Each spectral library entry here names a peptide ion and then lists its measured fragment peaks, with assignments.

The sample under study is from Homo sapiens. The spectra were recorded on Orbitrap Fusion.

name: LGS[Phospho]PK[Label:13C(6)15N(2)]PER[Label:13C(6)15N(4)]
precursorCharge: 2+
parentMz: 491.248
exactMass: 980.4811
m_z: [442.253,357.202,411.217,644.374,385.712,322.691,240.131,185.125,303.186,234.166,441.752,137.115,451.258,399.709,338.107,334.692,547.323,798.407,348.689,770.413,356.701,433.247,713.395,210.121,348.193,393.198,258.166,427.248,699.380,256.165,171.111,643.372,527.285,322.190,390.704,406.189,433.741,376.706,410.215,385.210,328.692,384.705,271.154,230.171,274.165,139.085,626.357,360.207,167.079,529.282,434.700,321.684,473.290,559.323,557.306,286.161,285.173]
y: [999,528,446,330,259,257,179,106,94,64,55,54,53,52,50,49,47,45,43,39,38,34,32,28,26,26,25,24,23,23,23,22,21,21,20,19,19,19,18,17,17,17,16,16,15,15,15,13,13,13,13,12,12,12,12,11,10]
label: ["parent-H3PO4++","y6-H3PO4++","y3","y5","y7-H3PO4++","y5++","b3-H3PO4","y1",null,"int(PK[Label:13C(6)15N(2)])",null,null,null,null,"b3",null,"y4",null,null,"y7-H3PO4",null,null,"y6-H3PO4",null,null,null,null,null,"b7-H3PO4",null,"b2",null,null,null,null,"y6++",null,null,null,null,null,null,null,null,"y4++",null,null,null,null,null,"y7++",null,"b5-H3PO4",null,null,null,null]
Estimated confidence: 0.99

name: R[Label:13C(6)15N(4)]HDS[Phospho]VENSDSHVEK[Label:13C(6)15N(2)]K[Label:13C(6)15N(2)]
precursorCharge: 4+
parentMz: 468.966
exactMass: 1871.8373
m_z: [280.149,137.115,244.612,488.217,587.284,372.217,304.172,519.340,291.233,294.146,358.666,419.197,327.192,155.125,210.102,152.590,585.780,388.226,271.144,137.102,129.100,516.319,439.963,225.095,174.110,264.167,530.265,151.117,440.214,175.117,248.145,293.600,138.592,716.323,415.686,151.153,559.288,274.184,473.246,594.786,395.436,202.079,244.163,399.942,328.703,141.101,395.689,256.126,363.216,402.266,444.470,743.433,945.480,420.274,521.256,344.670,276.178,577.273,640.256,400.189,124.075,517.714,157.060,508.207]
y: [999,558,490,488,339,251,237,222,218,198,185,181,175,169,166,162,158,155,154,154,154,135,132,124,119,119,115,114,113,111,106,102,101,99,99,98,97,93,83,80,78,77,76,76,74,74,73,72,70,68,66,65,62,61,60,60,58,58,56,56,55,55,54,53]
label: [null,"y1-H2O","b4-H3PO4++","b4-H3PO4","b5-H3PO4","y6++","b2","y4","y2","b5-H3PO4++","b6-H3PO4++","b3",null,"y1","b3++","b2++","y10-H2O++",null,null,null,null,null,null,"int(SH)",null,null,"y9++",null,null,null,null,"b4++",null,"b6-H3PO4","b7-H3PO4++",null,null,null,"y8++","y10++",null,"int(NS)",null,null,"y5++",null,null,null,"y6-H2O++","y3-H2O","parent-H3PO4++++","y6","y8","y3",null,null,"a2",null,null,null,null,null,null,null]
Estimated confidence: 0.99

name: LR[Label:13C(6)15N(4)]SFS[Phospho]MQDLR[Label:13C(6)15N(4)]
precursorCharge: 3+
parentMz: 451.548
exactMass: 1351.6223
m_z: [319.682,298.208,626.355,524.263,541.288,413.233,714.352,185.125,263.171,686.357,583.316,343.683,514.293,319.181,397.206,120.080,310.671,280.191,297.207,305.685,173.472,151.116,167.102,367.227,357.683,201.122,151.157,486.303,731.377,243.654,151.145,687.370,321.151,262.145,531.327,764.779,298.247,546.951,541.210,886.451,133.744,173.061]
y: [999,510,253,242,201,192,117,107,78,77,66,54,49,46,38,38,38,36,36,32,31,28,26,25,25,24,24,24,23,23,21,20,20,20,19,17,17,15,13,13,11,10]
label: [null,"y2",null,"y4-NH3","y4","y3","b6-H3PO4","y1","b2-NH3",null,"b5-H3PO4",null,"b4",null,null,"immonium F",null,null,null,null,null,null,null,"b3","b6-H3PO4++",null,null,"a4",null,null,null,null,null,"y4-H2O++",null,null,null,null,null,null,null,null]
Estimated confidence: 0.98